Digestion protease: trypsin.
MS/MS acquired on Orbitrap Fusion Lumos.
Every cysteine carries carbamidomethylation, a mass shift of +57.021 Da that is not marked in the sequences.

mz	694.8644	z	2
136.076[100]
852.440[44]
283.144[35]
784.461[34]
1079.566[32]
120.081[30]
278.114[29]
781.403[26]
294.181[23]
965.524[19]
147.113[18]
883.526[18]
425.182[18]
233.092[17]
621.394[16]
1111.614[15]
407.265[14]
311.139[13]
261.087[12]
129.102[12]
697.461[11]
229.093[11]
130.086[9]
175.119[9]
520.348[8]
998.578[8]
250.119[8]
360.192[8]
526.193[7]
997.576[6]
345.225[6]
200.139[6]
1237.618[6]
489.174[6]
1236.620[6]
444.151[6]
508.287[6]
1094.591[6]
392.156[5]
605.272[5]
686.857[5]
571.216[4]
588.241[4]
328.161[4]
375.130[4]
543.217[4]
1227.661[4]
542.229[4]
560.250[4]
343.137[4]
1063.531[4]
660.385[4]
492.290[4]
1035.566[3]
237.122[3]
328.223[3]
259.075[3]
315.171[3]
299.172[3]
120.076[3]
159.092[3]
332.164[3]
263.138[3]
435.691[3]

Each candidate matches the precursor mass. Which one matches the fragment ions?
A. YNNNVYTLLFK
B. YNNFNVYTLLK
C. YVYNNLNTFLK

A; YNNNVYTLLFK.

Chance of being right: 0.99
Annotation: 120.081 imm(F); 129.102 y1-H2O; 130.086 y1-NH3; 136.076 imm(Y); 147.113 y1; 229.093 internal-NN; 250.119 a2; 261.087 b2-NH3; 263.138 internal-VY; 278.114 b2; 294.181 y2; 328.161 internal-NNV; 328.223 internal-TLL; 343.137 internal-NNN; 375.130 b3-NH3; 392.156 b3; 407.265 y3; 489.174 b4-NH3; 520.348 y4; 588.241 b5-NH3; 605.272 b5; 621.394 y5; 784.461 y6; 883.526 y7; 997.576 y8; 1094.591 y9-NH3; 1111.614 y9